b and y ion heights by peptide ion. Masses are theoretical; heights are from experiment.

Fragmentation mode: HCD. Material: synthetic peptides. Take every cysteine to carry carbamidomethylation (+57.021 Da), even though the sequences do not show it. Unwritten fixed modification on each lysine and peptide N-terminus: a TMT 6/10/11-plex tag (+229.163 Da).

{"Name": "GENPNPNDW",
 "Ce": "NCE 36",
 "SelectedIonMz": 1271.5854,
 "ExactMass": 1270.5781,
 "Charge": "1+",
 "peaks": [
  {"productMz": 287.192, "y": 15, "assignment": "b_1"},
  {"productMz": 416.234, "y": 54, "assignment": "b_2"},
  {"productMz": 530.277, "y": 100, "assignment": "b_3"},
  {"productMz": 531.220, "y": 19, "assignment": "y_4"},
  {"productMz": 627.330, "y": 30, "assignment": "b_4"},
  {"productMz": 741.373, "y": 57, "assignment": "b_5"},
  {"productMz": 838.426, "y": 6, "assignment": "b_6"},
  {"productMz": 952.469, "y": 6, "assignment": "b_7"},
  {"productMz": 1067.495, "y": 16, "assignment": "b_8"}
]}

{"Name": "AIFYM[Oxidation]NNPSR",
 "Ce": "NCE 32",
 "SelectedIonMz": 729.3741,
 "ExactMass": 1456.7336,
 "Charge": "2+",
 "peaks": [
  {"productMz": 175.119, "y": 46, "assignment": "y_1"},
  {"productMz": 301.207, "y": 100, "assignment": "b_1"},
  {"productMz": 359.204, "y": 28, "assignment": "y_3"},
  {"productMz": 414.291, "y": 86, "assignment": "b_2"},
  {"productMz": 473.247, "y": 11, "assignment": "y_4"},
  {"productMz": 561.360, "y": 68, "assignment": "b_3"},
  {"productMz": 587.290, "y": 18, "assignment": "y_5"},
  {"productMz": 724.423, "y": 50, "assignment": "b_4"},
  {"productMz": 734.325, "y": 4, "assignment": "y_6"},
  {"productMz": 871.459, "y": 11, "assignment": "b_5"},
  {"productMz": 897.388, "y": 9, "assignment": "y_7"},
  {"productMz": 985.501, "y": 6, "assignment": "b_6"},
  {"productMz": 1044.457, "y": 18, "assignment": "y_8"},
  {"productMz": 1099.544, "y": 17, "assignment": "b_7"},
  {"productMz": 1157.541, "y": 12, "assignment": "y_9"},
  {"productMz": 1283.629, "y": 5, "assignment": "b_9"}
]}

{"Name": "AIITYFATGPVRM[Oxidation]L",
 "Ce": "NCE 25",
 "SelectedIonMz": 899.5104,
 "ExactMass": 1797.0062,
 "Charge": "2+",
 "peaks": [
  {"productMz": 279.137, "y": 7, "assignment": "y_2"},
  {"productMz": 301.207, "y": 59, "assignment": "b_1"},
  {"productMz": 414.291, "y": 100, "assignment": "b_2"},
  {"productMz": 435.238, "y": 10, "assignment": "y_3"},
  {"productMz": 527.375, "y": 78, "assignment": "b_3"},
  {"productMz": 628.423, "y": 38, "assignment": "b_4"},
  {"productMz": 631.360, "y": 9, "assignment": "y_5"},
  {"productMz": 688.381, "y": 21, "assignment": "y_6"},
  {"productMz": 760.445, "y": 52, "assignment": "b_12++"},
  {"productMz": 789.429, "y": 18, "assignment": "y_7"},
  {"productMz": 791.486, "y": 28, "assignment": "b_5"},
  {"productMz": 833.963, "y": 31, "assignment": "b_13++"},
  {"productMz": 860.466, "y": 28, "assignment": "y_8"},
  {"productMz": 938.555, "y": 27, "assignment": "b_6"},
  {"productMz": 1007.534, "y": 22, "assignment": "y_9"},
  {"productMz": 1009.592, "y": 23, "assignment": "b_7"},
  {"productMz": 1110.640, "y": 23, "assignment": "b_8"},
  {"productMz": 1167.661, "y": 11, "assignment": "b_9"},
  {"productMz": 1170.598, "y": 20, "assignment": "y_10"},
  {"productMz": 1271.645, "y": 36, "assignment": "y_11"},
  {"productMz": 1363.782, "y": 7, "assignment": "b_11"},
  {"productMz": 1384.729, "y": 28, "assignment": "y_12"},
  {"productMz": 1497.813, "y": 16, "assignment": "y_13"}
]}

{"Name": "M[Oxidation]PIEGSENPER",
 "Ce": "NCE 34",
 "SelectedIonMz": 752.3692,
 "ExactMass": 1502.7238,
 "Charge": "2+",
 "peaks": [
  {"productMz": 175.119, "y": 56, "assignment": "y_1"},
  {"productMz": 366.170, "y": 6, "assignment": "y_6++"},
  {"productMz": 377.206, "y": 98, "assignment": "b_1"},
  {"productMz": 401.214, "y": 17, "assignment": "y_3"},
  {"productMz": 515.257, "y": 46, "assignment": "y_4"},
  {"productMz": 564.270, "y": 9, "assignment": "y_10++"},
  {"productMz": 587.342, "y": 5, "assignment": "b_3"},
  {"productMz": 644.300, "y": 2, "assignment": "y_5"},
  {"productMz": 716.385, "y": 13, "assignment": "b_4"},
  {"productMz": 731.332, "y": 7, "assignment": "y_6"},
  {"productMz": 773.406, "y": 2, "assignment": "b_5"},
  {"productMz": 788.353, "y": 35, "assignment": "y_7"},
  {"productMz": 860.439, "y": 3, "assignment": "b_6"},
  {"productMz": 917.396, "y": 14, "assignment": "y_8"},
  {"productMz": 989.481, "y": 10, "assignment": "b_7"},
  {"productMz": 1030.480, "y": 3, "assignment": "y_9"},
  {"productMz": 1103.524, "y": 10, "assignment": "b_8"},
  {"productMz": 1127.533, "y": 100, "assignment": "y_10"},
  {"productMz": 1329.619, "y": 5, "assignment": "b_10"}
]}

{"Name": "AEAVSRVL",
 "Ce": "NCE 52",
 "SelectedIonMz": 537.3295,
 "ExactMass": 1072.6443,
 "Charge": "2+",
 "peaks": [
  {"productMz": 132.102, "y": 6, "assignment": "y_1"},
  {"productMz": 231.170, "y": 13, "assignment": "y_2"},
  {"productMz": 301.207, "y": 32, "assignment": "b_1"},
  {"productMz": 387.271, "y": 5, "assignment": "y_3"},
  {"productMz": 422.248, "y": 4, "assignment": "b_6++"},
  {"productMz": 430.250, "y": 100, "assignment": "b_2"},
  {"productMz": 474.303, "y": 9, "assignment": "y_4"},
  {"productMz": 501.287, "y": 99, "assignment": "b_3"},
  {"productMz": 573.372, "y": 4, "assignment": "y_5"},
  {"productMz": 600.355, "y": 24, "assignment": "b_4"},
  {"productMz": 644.409, "y": 5, "assignment": "y_6"},
  {"productMz": 687.387, "y": 7, "assignment": "b_5"},
  {"productMz": 773.452, "y": 2, "assignment": "y_7"}
]}

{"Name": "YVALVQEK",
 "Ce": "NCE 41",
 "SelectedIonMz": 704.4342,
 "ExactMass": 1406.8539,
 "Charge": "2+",
 "peaks": [
  {"productMz": 376.276, "y": 45, "assignment": "y_1"},
  {"productMz": 393.234, "y": 96, "assignment": "b_1"},
  {"productMz": 492.302, "y": 69, "assignment": "b_2"},
  {"productMz": 505.318, "y": 31, "assignment": "y_2"},
  {"productMz": 563.339, "y": 100, "assignment": "b_3"},
  {"productMz": 633.377, "y": 45, "assignment": "y_3"},
  {"productMz": 676.423, "y": 77, "assignment": "b_4"},
  {"productMz": 732.445, "y": 33, "assignment": "y_4"},
  {"productMz": 775.492, "y": 32, "assignment": "b_5"},
  {"productMz": 845.529, "y": 18, "assignment": "y_5"},
  {"productMz": 903.550, "y": 13, "assignment": "b_6"},
  {"productMz": 916.567, "y": 26, "assignment": "y_6"},
  {"productMz": 1015.635, "y": 16, "assignment": "y_7"},
  {"productMz": 1032.593, "y": 6, "assignment": "b_7"}
]}

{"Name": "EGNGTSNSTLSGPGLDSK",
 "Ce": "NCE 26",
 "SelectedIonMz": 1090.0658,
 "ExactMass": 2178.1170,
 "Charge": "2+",
 "peaks": [
  {"productMz": 359.213, "y": 10, "assignment": "b_1"},
  {"productMz": 376.276, "y": 10, "assignment": "y_1"},
  {"productMz": 463.308, "y": 100, "assignment": "y_2"},
  {"productMz": 530.277, "y": 7, "assignment": "b_3"},
  {"productMz": 578.335, "y": 10, "assignment": "y_3"},
  {"productMz": 587.299, "y": 3, "assignment": "b_4"},
  {"productMz": 688.346, "y": 9, "assignment": "b_5"},
  {"productMz": 775.378, "y": 4, "assignment": "b_6"},
  {"productMz": 845.493, "y": 17, "assignment": "y_6"},
  {"productMz": 889.421, "y": 6, "assignment": "b_7"},
  {"productMz": 902.514, "y": 24, "assignment": "y_7"},
  {"productMz": 910.963, "y": 5, "assignment": "y_17++"},
  {"productMz": 976.453, "y": 5, "assignment": "b_8"},
  {"productMz": 989.547, "y": 23, "assignment": "y_8"},
  {"productMz": 1077.501, "y": 7, "assignment": "b_9"},
  {"productMz": 1102.631, "y": 9, "assignment": "y_9"},
  {"productMz": 1190.585, "y": 15, "assignment": "b_10"},
  {"productMz": 1203.678, "y": 4, "assignment": "y_10"},
  {"productMz": 1277.617, "y": 16, "assignment": "b_11"},
  {"productMz": 1334.639, "y": 9, "assignment": "b_12"},
  {"productMz": 1716.824, "y": 13, "assignment": "b_16"}
]}

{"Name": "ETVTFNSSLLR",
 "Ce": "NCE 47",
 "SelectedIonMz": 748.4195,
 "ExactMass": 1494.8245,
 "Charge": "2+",
 "peaks": [
  {"productMz": 175.119, "y": 100, "assignment": "y_1"},
  {"productMz": 288.203, "y": 11, "assignment": "y_2"},
  {"productMz": 359.213, "y": 59, "assignment": "b_1"},
  {"productMz": 401.287, "y": 6, "assignment": "y_3"},
  {"productMz": 460.260, "y": 51, "assignment": "b_2"},
  {"productMz": 488.319, "y": 6, "assignment": "y_4"},
  {"productMz": 559.329, "y": 35, "assignment": "b_3"},
  {"productMz": 575.351, "y": 5, "assignment": "y_5"},
  {"productMz": 660.377, "y": 38, "assignment": "b_4"},
  {"productMz": 689.394, "y": 3, "assignment": "y_6"},
  {"productMz": 807.445, "y": 11, "assignment": "b_5"},
  {"productMz": 836.462, "y": 3, "assignment": "y_7"},
  {"productMz": 921.488, "y": 8, "assignment": "b_6"},
  {"productMz": 937.510, "y": 4, "assignment": "y_8"},
  {"productMz": 1008.520, "y": 3, "assignment": "b_7"},
  {"productMz": 1036.579, "y": 2, "assignment": "y_9"},
  {"productMz": 1095.552, "y": 2, "assignment": "b_8"},
  {"productMz": 1137.626, "y": 3, "assignment": "y_10"}
]}

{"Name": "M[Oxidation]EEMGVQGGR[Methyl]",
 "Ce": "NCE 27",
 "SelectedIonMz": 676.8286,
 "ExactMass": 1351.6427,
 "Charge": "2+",
 "peaks": [
  {"productMz": 189.135, "y": 62, "assignment": "y_1"},
  {"productMz": 303.178, "y": 29, "assignment": "y_3"},
  {"productMz": 377.206, "y": 46, "assignment": "b_1"},
  {"productMz": 431.236, "y": 33, "assignment": "y_4"},
  {"productMz": 506.248, "y": 49, "assignment": "b_2"},
  {"productMz": 587.326, "y": 44, "assignment": "y_6"},
  {"productMz": 635.291, "y": 67, "assignment": "b_3"},
  {"productMz": 718.366, "y": 100, "assignment": "y_7"},
  {"productMz": 766.331, "y": 40, "assignment": "b_4"},
  {"productMz": 823.353, "y": 31, "assignment": "b_5"},
  {"productMz": 847.409, "y": 50, "assignment": "y_8"},
  {"productMz": 922.421, "y": 46, "assignment": "b_6"},
  {"productMz": 976.452, "y": 60, "assignment": "y_9"},
  {"productMz": 1050.480, "y": 50, "assignment": "b_7"},
  {"productMz": 1164.523, "y": 45, "assignment": "b_9"}
]}

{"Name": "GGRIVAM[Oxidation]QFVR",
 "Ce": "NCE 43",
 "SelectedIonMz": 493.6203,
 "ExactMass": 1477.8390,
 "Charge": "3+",
 "peaks": [
  {"productMz": 175.119, "y": 100, "assignment": "y_1"},
  {"productMz": 250.661, "y": 55, "assignment": "b_3++"},
  {"productMz": 274.187, "y": 14, "assignment": "y_2"},
  {"productMz": 287.192, "y": 5, "assignment": "b_1"},
  {"productMz": 307.203, "y": 5, "assignment": "b_4++"},
  {"productMz": 344.213, "y": 12, "assignment": "b_2"},
  {"productMz": 356.737, "y": 8, "assignment": "b_5++"},
  {"productMz": 392.256, "y": 27, "assignment": "b_6++"},
  {"productMz": 421.256, "y": 16, "assignment": "y_3"},
  {"productMz": 465.773, "y": 8, "assignment": "b_7++"},
  {"productMz": 500.314, "y": 2, "assignment": "b_3"},
  {"productMz": 529.803, "y": 5, "assignment": "b_8++"},
  {"productMz": 549.314, "y": 25, "assignment": "y_4"},
  {"productMz": 603.337, "y": 5, "assignment": "b_9++"},
  {"productMz": 783.504, "y": 2, "assignment": "b_6"}
]}

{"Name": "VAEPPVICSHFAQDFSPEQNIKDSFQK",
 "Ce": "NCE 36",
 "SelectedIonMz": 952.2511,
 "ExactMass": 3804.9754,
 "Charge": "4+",
 "peaks": [
  {"productMz": 329.239, "y": 26, "assignment": "b_1"},
  {"productMz": 376.276, "y": 42, "assignment": "y_1"},
  {"productMz": 400.276, "y": 21, "assignment": "b_2"},
  {"productMz": 504.334, "y": 11, "assignment": "y_2"},
  {"productMz": 529.318, "y": 100, "assignment": "b_3"},
  {"productMz": 605.863, "y": 8, "assignment": "y_6++"},
  {"productMz": 626.371, "y": 25, "assignment": "b_4"},
  {"productMz": 660.353, "y": 45, "assignment": "b_10++"},
  {"productMz": 662.405, "y": 8, "assignment": "y_7++"},
  {"productMz": 719.427, "y": 10, "assignment": "y_8++"},
  {"productMz": 723.424, "y": 2, "assignment": "b_5"},
  {"productMz": 733.887, "y": 42, "assignment": "b_11++"},
  {"productMz": 738.435, "y": 48, "assignment": "y_4"},
  {"productMz": 769.405, "y": 34, "assignment": "b_12++"},
  {"productMz": 783.456, "y": 16, "assignment": "y_9++"},
  {"productMz": 822.492, "y": 70, "assignment": "b_6"},
  {"productMz": 833.435, "y": 17, "assignment": "b_13++"},
  {"productMz": 847.978, "y": 3, "assignment": "y_10++"},
  {"productMz": 853.462, "y": 21, "assignment": "y_5"},
  {"productMz": 875.455, "y": 12, "assignment": "y_18+++"},
  {"productMz": 890.948, "y": 28, "assignment": "b_14++"},
  {"productMz": 896.504, "y": 88, "assignment": "y_11++"},
  {"productMz": 904.466, "y": 7, "assignment": "y_19+++"},
  {"productMz": 935.576, "y": 44, "assignment": "b_7"},
  {"productMz": 940.020, "y": 41, "assignment": "y_12++"},
  {"productMz": 957.809, "y": 4, "assignment": "y_20+++"},
  {"productMz": 964.482, "y": 12, "assignment": "b_15++"},
  {"productMz": 995.504, "y": 6, "assignment": "y_21+++"},
  {"productMz": 1007.998, "y": 8, "assignment": "b_16++"},
  {"productMz": 1013.554, "y": 51, "assignment": "y_13++"},
  {"productMz": 1023.523, "y": 5, "assignment": "b_23+++"},
  {"productMz": 1071.068, "y": 38, "assignment": "y_14++"},
  {"productMz": 1093.229, "y": 20, "assignment": "y_24+++"},
  {"productMz": 1095.607, "y": 20, "assignment": "b_8"},
  {"productMz": 1121.046, "y": 5, "assignment": "b_18++"},
  {"productMz": 1135.097, "y": 33, "assignment": "y_15++"},
  {"productMz": 1170.615, "y": 72, "assignment": "y_16++"},
  {"productMz": 1182.639, "y": 46, "assignment": "b_9"},
  {"productMz": 1210.720, "y": 16, "assignment": "y_6"},
  {"productMz": 1244.150, "y": 45, "assignment": "y_17++"},
  {"productMz": 1312.679, "y": 9, "assignment": "y_18++"},
  {"productMz": 1319.698, "y": 6, "assignment": "b_10"},
  {"productMz": 1323.804, "y": 5, "assignment": "y_7"},
  {"productMz": 1356.195, "y": 7, "assignment": "y_19++"},
  {"productMz": 1436.210, "y": 5, "assignment": "y_20++"},
  {"productMz": 1792.000, "y": 4, "assignment": "y_11"}
]}

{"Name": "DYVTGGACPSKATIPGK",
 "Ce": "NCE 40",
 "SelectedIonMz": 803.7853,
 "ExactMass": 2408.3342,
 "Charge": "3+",
 "peaks": [
  {"productMz": 345.197, "y": 51, "assignment": "b_1"},
  {"productMz": 376.276, "y": 21, "assignment": "y_1"},
  {"productMz": 433.297, "y": 9, "assignment": "y_2"},
  {"productMz": 508.260, "y": 43, "assignment": "b_2"},
  {"productMz": 530.350, "y": 100, "assignment": "y_3"},
  {"productMz": 607.329, "y": 26, "assignment": "b_3"},
  {"productMz": 643.434, "y": 10, "assignment": "y_4"},
  {"productMz": 678.934, "y": 6, "assignment": "y_9++"},
  {"productMz": 708.377, "y": 10, "assignment": "b_4"},
  {"productMz": 744.482, "y": 4, "assignment": "y_5"},
  {"productMz": 758.950, "y": 5, "assignment": "y_10++"},
  {"productMz": 765.398, "y": 8, "assignment": "b_5"},
  {"productMz": 797.919, "y": 12, "assignment": "b_11++"},
  {"productMz": 815.519, "y": 10, "assignment": "y_6"},
  {"productMz": 822.419, "y": 16, "assignment": "b_6"},
  {"productMz": 833.437, "y": 12, "assignment": "b_12++"},
  {"productMz": 883.961, "y": 10, "assignment": "b_13++"},
  {"productMz": 893.457, "y": 14, "assignment": "b_7"},
  {"productMz": 902.014, "y": 3, "assignment": "y_14++"},
  {"productMz": 940.503, "y": 5, "assignment": "b_14++"},
  {"productMz": 1053.487, "y": 9, "assignment": "b_8"}
]}